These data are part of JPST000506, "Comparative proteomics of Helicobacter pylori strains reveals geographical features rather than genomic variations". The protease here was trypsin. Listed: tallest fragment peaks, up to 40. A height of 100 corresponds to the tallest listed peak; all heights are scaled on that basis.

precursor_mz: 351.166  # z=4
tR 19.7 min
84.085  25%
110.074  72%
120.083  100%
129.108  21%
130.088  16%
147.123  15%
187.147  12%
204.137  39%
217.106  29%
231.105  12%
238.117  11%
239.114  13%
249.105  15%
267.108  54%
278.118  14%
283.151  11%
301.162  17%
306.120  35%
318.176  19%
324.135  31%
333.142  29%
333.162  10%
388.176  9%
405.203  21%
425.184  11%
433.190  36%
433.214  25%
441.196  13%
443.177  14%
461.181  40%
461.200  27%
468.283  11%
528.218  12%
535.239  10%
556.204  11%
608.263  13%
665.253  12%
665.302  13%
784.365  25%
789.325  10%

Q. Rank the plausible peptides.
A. HEGHFGFNASNGK (confidence 99%)

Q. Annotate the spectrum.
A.
immonium F: 120.083
immonium H: 110.074
b2+: 267.108
b4+: 461.181
y2+: 204.137
a4+: 433.190
b3-H2O+: 306.120
b3+: 324.135
b6++: 333.142
y4+: 405.203
y3+: 318.176
y1-NH3+: 130.088
b4-H2O+: 443.177
a2+: 239.114
b5+: 608.263
y4-NH3+: 388.176